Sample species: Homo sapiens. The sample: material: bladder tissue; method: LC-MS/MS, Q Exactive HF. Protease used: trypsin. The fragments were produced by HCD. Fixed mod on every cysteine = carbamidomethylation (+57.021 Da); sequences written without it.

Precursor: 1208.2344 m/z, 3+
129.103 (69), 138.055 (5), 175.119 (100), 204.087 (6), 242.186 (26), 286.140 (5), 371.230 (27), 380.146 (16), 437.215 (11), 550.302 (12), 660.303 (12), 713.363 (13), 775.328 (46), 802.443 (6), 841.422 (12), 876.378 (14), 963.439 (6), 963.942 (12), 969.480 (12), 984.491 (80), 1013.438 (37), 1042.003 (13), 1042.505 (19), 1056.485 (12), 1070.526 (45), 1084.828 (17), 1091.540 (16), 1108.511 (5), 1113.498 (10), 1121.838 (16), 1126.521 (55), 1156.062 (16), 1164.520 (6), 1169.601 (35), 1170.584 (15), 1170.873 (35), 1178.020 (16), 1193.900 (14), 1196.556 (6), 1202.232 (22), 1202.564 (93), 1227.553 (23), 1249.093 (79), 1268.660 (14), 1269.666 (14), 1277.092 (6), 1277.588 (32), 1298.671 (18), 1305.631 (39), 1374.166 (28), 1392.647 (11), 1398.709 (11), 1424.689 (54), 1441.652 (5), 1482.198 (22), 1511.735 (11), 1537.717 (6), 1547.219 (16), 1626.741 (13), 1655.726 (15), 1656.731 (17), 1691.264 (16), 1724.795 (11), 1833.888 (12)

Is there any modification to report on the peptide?
The answer is no.

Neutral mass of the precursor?
Applying (m/z − 1.00728) × 3 yields 3621.681 Da.

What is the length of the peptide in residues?
Its length is 29 residues.

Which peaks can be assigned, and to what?
175.119	y1 +R
437.215	y3 +FD
550.302	y4 +L
713.363	y5 +Y
841.422	y6 +Q
969.480	y7 +Q
1070.526	y8 +T
1169.601	y9 +V
1268.660	y10 +V
984.491	y15^2
1042.003	y16^2 +D
1091.540	y17^2 +V
1156.062	y18^2 +E
1249.093	y20^2 +GE
1305.631	y21^2 +L
1374.166	y22^2 +H
1424.689	y23^2 +T
1482.198	y24^2 +D
1626.741	y26^2 +CE
1084.828	y26^3
1691.264	y27^2 +E
242.186	b2 +LK
371.230	b3 +E
660.303	b5 +CE
775.328	b6 +D
876.378	b7 +T
1013.438	b8 +H
1126.521	b9 +L
1655.726	b14
963.439	b16^2 +RN
1056.485	b17^2 +W
1113.498	b18^2 +N
1178.020	b19^2 +E
1227.553	b20^2 +V
1277.092	b21^2 +V
1724.795	b28^2
1537.717	y25-18^2
1108.511	b9-18
1202.232	precursor-18^3
1202.564	precursor-17^3
963.942	b16^2+i
1042.505	y16^2+i
1269.666	y10+i
1656.731	b14+i

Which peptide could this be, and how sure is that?
1. LKECEDTHLGEEVDRNWNEVVTQQYLFDR 99%